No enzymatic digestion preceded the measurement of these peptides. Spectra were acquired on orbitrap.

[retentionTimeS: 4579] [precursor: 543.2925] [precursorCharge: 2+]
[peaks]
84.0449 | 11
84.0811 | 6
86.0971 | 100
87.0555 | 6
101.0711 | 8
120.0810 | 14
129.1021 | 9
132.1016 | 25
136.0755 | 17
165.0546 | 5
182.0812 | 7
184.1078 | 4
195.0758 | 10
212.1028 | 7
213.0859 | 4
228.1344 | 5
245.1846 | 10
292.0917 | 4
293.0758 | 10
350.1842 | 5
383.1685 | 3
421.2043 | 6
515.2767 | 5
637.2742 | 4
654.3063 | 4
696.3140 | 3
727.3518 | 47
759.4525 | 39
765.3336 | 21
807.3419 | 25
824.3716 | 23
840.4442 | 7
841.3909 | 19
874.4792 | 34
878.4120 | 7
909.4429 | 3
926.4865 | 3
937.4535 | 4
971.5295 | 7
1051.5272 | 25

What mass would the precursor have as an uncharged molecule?
The value is 1084.570 Da, the product of (m/z − 1.00728) and 2.

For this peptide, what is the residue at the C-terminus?
Leucine or isoleucine (L/I).

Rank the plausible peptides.
NPDMRVQIL
Conf.: high, 99%

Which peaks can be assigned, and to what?
immonium Q-NH3 (84.04), immonium L/I (86.10), a1+ (87.06), immonium Q (101.07), y1+ (132.10), a2+ (184.11), b2-NH3+ (195.08), b2+ (212.10), internal PD (213.09), internal VQ (228.13), y2+ (245.18), b7++ (421.20), internal MRVQ (515.28), b6-NH3+ (696.31), internal PDMRVQ (727.35), y6+ (759.45), b7-NH3+ (824.37), b7+ (841.39), y7+ (874.48), b8-NH3+ (937.45), y8+ (971.53)

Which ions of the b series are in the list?
b2 and b7.

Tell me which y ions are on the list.
y1, y2, y6, y7 and y8.

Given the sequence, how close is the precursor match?
Since the calculated m/z is 543.2922, the error works out to +0.5 ppm.

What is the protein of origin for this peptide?
ATP-citrate synthase (ACLY, P53396), residues 982 to 990.